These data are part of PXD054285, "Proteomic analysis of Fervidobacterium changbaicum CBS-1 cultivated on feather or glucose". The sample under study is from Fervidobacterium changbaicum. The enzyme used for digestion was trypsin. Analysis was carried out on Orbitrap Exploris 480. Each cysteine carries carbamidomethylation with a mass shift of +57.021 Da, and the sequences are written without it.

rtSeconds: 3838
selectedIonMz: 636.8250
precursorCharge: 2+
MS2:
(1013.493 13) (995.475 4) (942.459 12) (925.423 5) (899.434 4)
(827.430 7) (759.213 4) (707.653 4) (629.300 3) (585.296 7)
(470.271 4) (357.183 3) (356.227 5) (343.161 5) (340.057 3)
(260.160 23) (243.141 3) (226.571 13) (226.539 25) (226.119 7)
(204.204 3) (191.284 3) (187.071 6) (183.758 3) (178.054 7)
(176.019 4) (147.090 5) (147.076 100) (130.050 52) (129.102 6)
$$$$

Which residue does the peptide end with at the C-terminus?
Q, glutamine.

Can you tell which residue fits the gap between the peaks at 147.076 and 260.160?
Gap: 113.084 | Match: leucine or isoleucine (L/I) | Residue mass: 113.084

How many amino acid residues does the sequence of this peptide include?
A total of 11 residues.

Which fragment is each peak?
{"y1": 147.076, "y2": 260.160, "b2": 243.141, "b3": 356.227, "b4": 470.271, "b5": 585.296, "b7": 827.430, "b8": 942.459, "b9": 1013.493, "y1-NH3": 130.050, "b2-NH3": 226.119, "b8-NH3": 925.423, "b9-H2O": 995.475, "int. DA": 187.071, "int. LND": 343.161}

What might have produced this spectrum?
NKLNDLEDALQ [0.99]

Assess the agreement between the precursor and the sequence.
Since the calculated m/z is 636.8251, the error works out to -0.2 ppm.

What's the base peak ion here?
Identity of m/z 147.076: y1 - the last residue (Q), charge 1+.

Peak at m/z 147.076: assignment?
The ion observed at m/z 147.076 is y1. It represents the last residue (Q), charge 1+.